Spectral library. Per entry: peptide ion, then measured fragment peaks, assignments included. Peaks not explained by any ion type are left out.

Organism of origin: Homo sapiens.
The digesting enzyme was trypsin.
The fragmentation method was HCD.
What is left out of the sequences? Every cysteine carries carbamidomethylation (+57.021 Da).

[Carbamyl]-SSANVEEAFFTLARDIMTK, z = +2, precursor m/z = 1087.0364
- 1672.843: 100.00 = y14 M+1
- 1671.839: 73.09 = y14
- 502.225: 67.47 = b5
- 1413.757: 67.36 = y12
- 1342.721: 62.75 = y11
- 1079.022: 62.58 = parent-NH3++ M+1
- 1195.656: 56.91 = y10
- 1543.794: 52.98 = y13 M+1
- 1542.799: 48.85 = y13
- 1048.581: 44.78 = y9
- 1078.521: 42.64 = parent-NH3++
- 403.157: 41.80 = b4
- 248.160: 33.20 = y2
- 379.201: 32.02 = y3
- 834.444: 30.93 = y7
- 1682.781: 30.37 = b15 M+1
- 947.529: 27.51 = y8
- 831.350: 25.03 = b8
- 492.287: 23.54 = y4
- 760.309: 19.94 = b7
- 271.103: 19.90 = b3-H2O
- 289.114: 19.89 = b3
- 273.119: 19.69 = SAN internal
- 1681.767: 19.31 = b15
- 1525.766: 17.77 = y13-NH3
- 200.066: 16.88 = b2-H2O
- 485.197: 16.85 = b5-NH3
- 763.415: 16.57 = y6
- 631.269: 16.56 = b6
- 1770.927: 14.48 = y15
Reliability: very high